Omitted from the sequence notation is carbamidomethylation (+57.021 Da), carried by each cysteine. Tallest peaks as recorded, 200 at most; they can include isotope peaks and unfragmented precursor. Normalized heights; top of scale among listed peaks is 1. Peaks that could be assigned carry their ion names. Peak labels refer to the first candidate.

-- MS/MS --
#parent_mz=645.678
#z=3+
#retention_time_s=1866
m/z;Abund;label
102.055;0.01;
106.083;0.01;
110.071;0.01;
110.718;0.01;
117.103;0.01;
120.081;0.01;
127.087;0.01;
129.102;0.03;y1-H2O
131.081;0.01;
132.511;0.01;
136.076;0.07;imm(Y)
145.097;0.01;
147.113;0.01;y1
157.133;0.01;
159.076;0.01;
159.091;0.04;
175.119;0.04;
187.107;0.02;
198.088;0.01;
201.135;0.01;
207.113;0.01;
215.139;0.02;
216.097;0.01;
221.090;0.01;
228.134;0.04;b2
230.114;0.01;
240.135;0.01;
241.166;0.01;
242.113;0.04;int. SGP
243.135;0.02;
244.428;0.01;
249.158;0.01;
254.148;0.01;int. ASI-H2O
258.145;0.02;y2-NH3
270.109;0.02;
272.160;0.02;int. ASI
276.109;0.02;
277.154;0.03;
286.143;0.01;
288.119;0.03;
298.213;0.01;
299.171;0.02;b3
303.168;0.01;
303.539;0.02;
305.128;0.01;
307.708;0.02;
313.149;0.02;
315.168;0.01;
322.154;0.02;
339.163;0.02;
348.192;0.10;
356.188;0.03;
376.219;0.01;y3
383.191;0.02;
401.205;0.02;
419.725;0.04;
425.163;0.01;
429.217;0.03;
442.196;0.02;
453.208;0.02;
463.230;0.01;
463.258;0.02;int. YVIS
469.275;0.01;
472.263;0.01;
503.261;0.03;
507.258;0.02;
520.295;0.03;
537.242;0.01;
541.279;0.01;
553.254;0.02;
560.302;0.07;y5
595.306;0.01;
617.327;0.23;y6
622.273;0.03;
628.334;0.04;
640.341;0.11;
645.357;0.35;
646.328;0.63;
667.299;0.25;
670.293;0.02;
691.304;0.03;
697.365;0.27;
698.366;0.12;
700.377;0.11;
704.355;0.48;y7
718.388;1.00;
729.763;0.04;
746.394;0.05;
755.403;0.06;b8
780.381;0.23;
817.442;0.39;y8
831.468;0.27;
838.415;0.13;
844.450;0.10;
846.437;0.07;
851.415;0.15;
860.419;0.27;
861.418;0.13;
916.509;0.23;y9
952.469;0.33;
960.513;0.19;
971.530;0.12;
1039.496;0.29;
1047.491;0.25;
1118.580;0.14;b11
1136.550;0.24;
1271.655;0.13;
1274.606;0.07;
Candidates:
#1 VQASIAANTYVISGPSTQK (99%)
Modifications: none; Formula: C84H139N23O29; Matched intensity: 21%; Bond coverage: 10 of 18; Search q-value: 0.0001; Protein: Nascent polypeptide-associated complex subunit beta (CHLRE_03g213537v5, A8JBX6); Taxon: Chlamydomonas reinhardtii; Observed mass: 1934.012 Da

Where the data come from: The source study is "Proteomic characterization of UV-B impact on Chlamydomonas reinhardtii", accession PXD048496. Taxonomy: Chlamydomonas reinhardtii. The study examines how UV-B exposure changes the proteome of the green alga Chlamydomonas reinhardtii, with attention to photoprotection and light-harvesting complex proteins. Cells were exposed to UV-B or kept under a UV-B-blocking filter, both under dim white light, for 16 h, in three biological replicates each. Sample conditions: material: cells, membrane-enriched pellet; treatment: control (UV-B blocked); time: 16 h; medium: High Salt Medium. Peptides were produced with trypsin as the protease. The peptides were measured on Q Exactive HF.